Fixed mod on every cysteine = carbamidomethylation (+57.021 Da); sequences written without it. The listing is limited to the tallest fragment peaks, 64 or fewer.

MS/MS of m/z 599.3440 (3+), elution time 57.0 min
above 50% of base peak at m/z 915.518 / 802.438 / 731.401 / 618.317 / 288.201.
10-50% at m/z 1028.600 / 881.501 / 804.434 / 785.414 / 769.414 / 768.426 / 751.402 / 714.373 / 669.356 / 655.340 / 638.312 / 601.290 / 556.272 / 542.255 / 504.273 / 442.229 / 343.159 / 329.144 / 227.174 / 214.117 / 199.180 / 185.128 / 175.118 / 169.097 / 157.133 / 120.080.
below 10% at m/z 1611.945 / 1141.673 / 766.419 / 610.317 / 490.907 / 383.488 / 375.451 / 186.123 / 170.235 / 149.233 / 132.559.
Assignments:
m/z 175.118: y1 +R
m/z 288.201: y2 +L
m/z 504.273: y4 +TD
m/z 618.317: y5 +N
m/z 731.401: y6 +L
m/z 802.438: y7 +A
m/z 915.518: y8 +I
m/z 1028.600: y9 +L
m/z 1141.673: y10 +I
m/z 214.117: b2 +VN
m/z 542.255: b5 +VND
m/z 655.340: b6 +I
m/z 768.426: b7 +I
m/z 881.501: b8 +L
m/z 601.290: y5-NH3
m/z 714.373: y6-NH3
m/z 785.414: y7-NH3
m/z 638.312: b6-NH3
m/z 751.402: b7-NH3
m/z 186.123: a2
m/z 157.133: int IA-CO
m/z 185.128: int IA
m/z 199.180: int II-CO
m/z 227.174: int II
m/z 329.144: int VND
m/z 343.159: int NDI
m/z 442.229: int VNDI
Ranking:
* VNVNDIILIALNTDLR - 99%
Modifications: none
Chemical formula: C79H138N22O25
Precursor mass error: -5.7 ppm
Explained intensity: 83%
Cleavages seen: 11 of 15
Taxon: Homo sapiens
Observed mass: 1795.010 Da
Residues whose order the peaks leave open: V1-N2, V3-D5, T13-D14

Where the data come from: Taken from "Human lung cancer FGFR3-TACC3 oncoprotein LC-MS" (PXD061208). Organism of origin: Homo sapiens. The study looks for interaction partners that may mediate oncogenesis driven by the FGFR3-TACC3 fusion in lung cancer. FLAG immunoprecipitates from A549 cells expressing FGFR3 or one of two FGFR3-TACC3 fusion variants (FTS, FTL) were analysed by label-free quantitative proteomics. The sample: strain: A549; material: cell lysate immunoprecipitate; extract: anti-FLAG immunoprecipitation. The protease here was trypsin. Precursors were fragmented using HCD; instrument: Orbitrap Exploris 480.